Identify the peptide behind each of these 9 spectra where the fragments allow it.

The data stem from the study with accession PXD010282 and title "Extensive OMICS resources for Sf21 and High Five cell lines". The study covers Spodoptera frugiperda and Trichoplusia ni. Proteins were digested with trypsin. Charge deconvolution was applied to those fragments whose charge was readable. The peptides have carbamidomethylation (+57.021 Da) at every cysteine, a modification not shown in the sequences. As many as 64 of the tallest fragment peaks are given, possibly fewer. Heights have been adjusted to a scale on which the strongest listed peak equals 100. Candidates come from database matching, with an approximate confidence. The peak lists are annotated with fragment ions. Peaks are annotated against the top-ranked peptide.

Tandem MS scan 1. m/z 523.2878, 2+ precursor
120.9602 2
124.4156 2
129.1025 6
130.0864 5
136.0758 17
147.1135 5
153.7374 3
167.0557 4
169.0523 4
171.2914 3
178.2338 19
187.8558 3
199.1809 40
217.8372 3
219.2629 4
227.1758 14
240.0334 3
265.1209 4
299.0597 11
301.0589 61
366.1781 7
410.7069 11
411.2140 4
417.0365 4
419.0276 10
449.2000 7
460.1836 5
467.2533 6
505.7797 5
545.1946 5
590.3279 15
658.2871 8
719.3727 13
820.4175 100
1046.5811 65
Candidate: none found
Precursor neutral mass: 1044.561 Da

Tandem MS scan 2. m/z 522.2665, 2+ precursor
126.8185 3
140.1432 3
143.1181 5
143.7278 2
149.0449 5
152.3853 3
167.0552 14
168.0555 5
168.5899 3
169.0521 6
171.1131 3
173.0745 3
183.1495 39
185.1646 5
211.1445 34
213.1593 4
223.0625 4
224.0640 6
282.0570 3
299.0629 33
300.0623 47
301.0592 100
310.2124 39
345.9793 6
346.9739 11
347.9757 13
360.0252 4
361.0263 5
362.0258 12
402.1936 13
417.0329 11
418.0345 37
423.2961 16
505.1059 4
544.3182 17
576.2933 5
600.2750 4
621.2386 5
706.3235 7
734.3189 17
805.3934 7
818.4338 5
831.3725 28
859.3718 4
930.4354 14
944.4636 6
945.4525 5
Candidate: unidentified
Precursor neutral mass: 1042.518 Da

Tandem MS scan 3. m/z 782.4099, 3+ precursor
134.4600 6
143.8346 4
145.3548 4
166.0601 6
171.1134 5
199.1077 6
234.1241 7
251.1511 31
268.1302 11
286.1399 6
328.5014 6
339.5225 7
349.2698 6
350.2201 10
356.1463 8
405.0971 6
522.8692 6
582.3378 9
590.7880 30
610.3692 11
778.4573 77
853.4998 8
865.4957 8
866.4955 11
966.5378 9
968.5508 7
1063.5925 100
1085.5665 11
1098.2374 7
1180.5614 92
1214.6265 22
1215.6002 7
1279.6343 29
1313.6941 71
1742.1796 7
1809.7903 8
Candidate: no confident match
Precursor neutral mass: 2344.208 Da

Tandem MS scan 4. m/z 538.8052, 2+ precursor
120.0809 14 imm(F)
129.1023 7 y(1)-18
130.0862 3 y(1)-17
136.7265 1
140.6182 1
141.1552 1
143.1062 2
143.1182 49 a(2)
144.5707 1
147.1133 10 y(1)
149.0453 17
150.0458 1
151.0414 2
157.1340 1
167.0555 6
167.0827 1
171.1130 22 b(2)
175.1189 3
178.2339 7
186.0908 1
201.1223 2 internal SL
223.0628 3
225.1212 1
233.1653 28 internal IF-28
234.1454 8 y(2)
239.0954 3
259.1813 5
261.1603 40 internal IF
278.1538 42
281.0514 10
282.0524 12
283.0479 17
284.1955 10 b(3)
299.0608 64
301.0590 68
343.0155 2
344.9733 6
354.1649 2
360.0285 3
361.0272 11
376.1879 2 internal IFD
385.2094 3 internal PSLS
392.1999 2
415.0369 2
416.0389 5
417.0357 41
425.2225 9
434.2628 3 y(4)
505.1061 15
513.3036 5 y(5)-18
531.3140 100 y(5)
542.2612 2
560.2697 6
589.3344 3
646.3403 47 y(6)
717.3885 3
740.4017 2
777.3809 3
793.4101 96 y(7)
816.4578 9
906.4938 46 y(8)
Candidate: GIIFDPSLSK
Conf.: 95%
Matched intensity: 55%; Precursor neutral mass: 1075.596 Da

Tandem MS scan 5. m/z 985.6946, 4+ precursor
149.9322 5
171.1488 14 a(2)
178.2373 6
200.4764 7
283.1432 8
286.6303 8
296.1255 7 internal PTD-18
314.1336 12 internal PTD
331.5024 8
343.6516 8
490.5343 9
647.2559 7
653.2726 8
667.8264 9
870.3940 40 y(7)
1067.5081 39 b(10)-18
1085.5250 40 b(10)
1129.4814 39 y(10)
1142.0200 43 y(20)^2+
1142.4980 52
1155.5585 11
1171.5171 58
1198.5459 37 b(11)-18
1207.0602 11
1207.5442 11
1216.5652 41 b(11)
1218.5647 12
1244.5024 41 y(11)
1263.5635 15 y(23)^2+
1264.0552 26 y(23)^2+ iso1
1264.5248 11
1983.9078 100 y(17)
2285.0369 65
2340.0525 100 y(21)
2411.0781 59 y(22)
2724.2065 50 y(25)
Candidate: VVTGLDHEFSMPTDAGPSDIREQNVDGSDYTEQSSR
Conf.: 90%
Matched intensity: 69%; Precursor neutral mass: 3938.749 Da

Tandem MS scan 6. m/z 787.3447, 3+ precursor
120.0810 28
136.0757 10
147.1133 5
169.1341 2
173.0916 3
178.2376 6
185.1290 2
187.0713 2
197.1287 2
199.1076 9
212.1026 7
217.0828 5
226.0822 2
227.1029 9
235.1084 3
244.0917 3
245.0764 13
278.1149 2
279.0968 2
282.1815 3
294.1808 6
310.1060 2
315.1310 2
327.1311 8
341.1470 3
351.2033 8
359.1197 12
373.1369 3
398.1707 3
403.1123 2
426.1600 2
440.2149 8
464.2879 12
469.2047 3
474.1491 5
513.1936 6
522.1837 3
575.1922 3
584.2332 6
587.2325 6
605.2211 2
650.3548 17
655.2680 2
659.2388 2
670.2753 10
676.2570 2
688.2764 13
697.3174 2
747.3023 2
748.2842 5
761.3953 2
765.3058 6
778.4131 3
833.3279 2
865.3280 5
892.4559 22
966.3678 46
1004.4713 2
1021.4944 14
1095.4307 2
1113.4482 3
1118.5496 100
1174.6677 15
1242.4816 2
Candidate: not identified
Precursor neutral mass: 2359.012 Da

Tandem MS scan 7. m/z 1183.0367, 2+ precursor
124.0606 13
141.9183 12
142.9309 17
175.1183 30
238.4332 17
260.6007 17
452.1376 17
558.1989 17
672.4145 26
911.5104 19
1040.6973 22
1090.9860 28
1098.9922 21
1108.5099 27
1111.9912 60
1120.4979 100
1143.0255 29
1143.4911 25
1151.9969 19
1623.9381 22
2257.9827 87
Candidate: unassigned
Precursor neutral mass: 2364.059 Da

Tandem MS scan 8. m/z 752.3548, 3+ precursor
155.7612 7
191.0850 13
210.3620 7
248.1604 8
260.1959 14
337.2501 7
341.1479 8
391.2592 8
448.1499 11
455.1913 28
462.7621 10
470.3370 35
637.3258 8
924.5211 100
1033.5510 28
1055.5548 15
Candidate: unidentified
Precursor neutral mass: 2254.043 Da

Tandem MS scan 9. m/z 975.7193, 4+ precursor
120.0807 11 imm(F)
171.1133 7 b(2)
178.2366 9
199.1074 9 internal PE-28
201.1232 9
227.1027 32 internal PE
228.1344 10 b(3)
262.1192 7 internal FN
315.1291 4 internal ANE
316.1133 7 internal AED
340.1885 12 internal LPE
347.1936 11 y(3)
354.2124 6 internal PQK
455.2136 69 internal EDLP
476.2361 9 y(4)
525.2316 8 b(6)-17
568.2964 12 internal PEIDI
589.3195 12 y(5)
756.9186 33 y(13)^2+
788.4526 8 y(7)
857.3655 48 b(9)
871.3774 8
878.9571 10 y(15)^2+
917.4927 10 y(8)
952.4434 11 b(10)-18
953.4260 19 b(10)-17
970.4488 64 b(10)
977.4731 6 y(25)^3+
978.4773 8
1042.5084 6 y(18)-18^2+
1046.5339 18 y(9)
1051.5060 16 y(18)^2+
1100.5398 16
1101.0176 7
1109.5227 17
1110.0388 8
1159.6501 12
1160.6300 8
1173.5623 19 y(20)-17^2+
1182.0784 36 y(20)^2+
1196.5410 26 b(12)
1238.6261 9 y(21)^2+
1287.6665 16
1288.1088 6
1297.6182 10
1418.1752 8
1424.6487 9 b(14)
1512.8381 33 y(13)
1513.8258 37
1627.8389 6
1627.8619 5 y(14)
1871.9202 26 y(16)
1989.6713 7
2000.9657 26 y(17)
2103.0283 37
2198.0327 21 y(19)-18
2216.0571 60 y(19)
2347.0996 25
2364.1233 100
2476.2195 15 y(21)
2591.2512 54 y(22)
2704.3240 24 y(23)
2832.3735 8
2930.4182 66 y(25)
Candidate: VAGANEAEDLPEIDIFNTEDEDPQKLEEAKLEAEK
Conf.: 99%
Matched intensity: 71%; Precursor neutral mass: 3898.848 Da